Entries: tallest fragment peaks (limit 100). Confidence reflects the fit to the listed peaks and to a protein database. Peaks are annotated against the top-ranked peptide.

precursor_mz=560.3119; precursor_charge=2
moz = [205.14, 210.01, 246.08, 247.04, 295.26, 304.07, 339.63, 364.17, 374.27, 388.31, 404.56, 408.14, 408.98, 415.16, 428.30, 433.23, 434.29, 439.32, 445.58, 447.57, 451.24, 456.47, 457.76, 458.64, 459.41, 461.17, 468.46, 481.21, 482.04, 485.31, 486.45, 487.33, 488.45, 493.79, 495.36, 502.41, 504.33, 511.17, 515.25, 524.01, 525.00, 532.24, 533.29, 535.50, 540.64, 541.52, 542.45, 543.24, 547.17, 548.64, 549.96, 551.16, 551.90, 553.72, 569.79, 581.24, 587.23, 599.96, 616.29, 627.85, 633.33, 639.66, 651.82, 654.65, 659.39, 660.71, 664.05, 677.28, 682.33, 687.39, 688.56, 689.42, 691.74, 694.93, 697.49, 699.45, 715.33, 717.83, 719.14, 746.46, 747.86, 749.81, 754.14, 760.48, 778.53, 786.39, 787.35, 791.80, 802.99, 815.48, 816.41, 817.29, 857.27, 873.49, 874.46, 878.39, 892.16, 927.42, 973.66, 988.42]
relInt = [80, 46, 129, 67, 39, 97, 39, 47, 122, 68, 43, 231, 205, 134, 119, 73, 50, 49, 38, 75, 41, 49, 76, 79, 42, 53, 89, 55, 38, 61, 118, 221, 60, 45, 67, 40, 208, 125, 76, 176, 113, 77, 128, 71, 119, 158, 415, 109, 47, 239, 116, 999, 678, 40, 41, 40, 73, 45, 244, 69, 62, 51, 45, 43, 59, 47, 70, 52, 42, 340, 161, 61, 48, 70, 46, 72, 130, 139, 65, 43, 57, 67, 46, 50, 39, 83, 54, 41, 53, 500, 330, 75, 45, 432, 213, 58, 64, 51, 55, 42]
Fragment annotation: 551.16 [parent-H2O++]; 873.49 [y(9)]; 616.29 [y(6)]; 487.33 [y(5)]; 504.33 [b(5)]; 715.33 [y(7)]; 246.08 [y(2)]; 374.27 [y(4)]; 633.33 [b(6)]; 488.45 [y(5) iso1]; 927.42 [b(10)-H2O]; 697.49 [y(7)-H2O]; 746.46 [b(7)]
Proposed sequence: FVASVEIAGAR
Assignment confidence: near certain, 99%
Mods: none; Formula: C50H82N14O15; Error: +0.7 ppm; Share of listed intensity explained: 24%; Backbone bonds with an ion: 6 of 10; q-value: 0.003; From protein: DRBM domain-containing protein (KP509_02G065600, A0A8T2VDT6); Organism: Ceratopteris richardii; Specificity: one end was not made by the enzyme; Order not fixed by the main ion series: F1-V2, A3-S4, A8-G9, A10-R11

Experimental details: The biological source of the sample is Ceratopteris richardii. Experimental condition: run type: fraction series; material: frond extract; extract: native extract, size exclusion chromatography. Digestion enzyme: trypsin. The instrument was Orbitrap Fusion. Expect fragment mass errors of up to 0.5 m/z.